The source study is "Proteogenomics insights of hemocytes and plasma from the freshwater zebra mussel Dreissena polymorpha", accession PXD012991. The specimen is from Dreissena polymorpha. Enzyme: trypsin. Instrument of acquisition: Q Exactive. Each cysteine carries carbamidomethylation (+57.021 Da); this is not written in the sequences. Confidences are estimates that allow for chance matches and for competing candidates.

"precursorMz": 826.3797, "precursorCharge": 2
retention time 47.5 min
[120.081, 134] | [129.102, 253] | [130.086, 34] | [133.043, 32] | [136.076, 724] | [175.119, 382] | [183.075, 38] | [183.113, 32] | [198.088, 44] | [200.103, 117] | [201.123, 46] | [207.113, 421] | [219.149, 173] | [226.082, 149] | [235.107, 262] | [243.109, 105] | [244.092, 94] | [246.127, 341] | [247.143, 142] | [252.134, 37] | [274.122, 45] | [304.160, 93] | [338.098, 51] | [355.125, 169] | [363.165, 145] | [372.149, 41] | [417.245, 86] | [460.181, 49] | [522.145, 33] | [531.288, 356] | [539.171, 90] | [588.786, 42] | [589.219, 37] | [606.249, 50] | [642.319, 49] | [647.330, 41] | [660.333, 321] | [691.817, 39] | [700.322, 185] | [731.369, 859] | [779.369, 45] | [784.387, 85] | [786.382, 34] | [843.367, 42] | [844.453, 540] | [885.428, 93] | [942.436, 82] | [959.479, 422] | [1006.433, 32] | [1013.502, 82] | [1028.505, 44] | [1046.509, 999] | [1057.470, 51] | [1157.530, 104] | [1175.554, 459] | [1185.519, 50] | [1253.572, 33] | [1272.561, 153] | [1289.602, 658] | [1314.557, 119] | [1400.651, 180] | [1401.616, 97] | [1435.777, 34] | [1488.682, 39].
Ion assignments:
ion	m/z
y9	1046.51
y6	731.37
imm Y	136.08
y11	1289.60
y7	844.45
y10	1175.55
y8	959.48
a2	207.11
y1	175.12
y4	531.29
y5	660.33
b2	235.11
y12-H2O++	700.32
y11-NH3	1272.56
int(NE-H2O)	226.08
b3	363.17
int(AQ)	200.10
int(QN)	243.11
int(NE)	244.09
y2	304.16
y3	417.25
b5	606.25
b4-NH3	460.18
y5-H2O	642.32
y9-H2O	1028.51
int(QNE)	372.15
y13	1488.68
b5-NH3	589.22
Candidate peptides:
- YAQNESDIAENLER | 99%
Mods: none | Elemental formula: C68H106N20O28 | Monoisotopic mass: 1650.7485 Da | Mass error: -2.2 ppm | Cleavages seen: 13 of 13 | Stretches of unproven order: none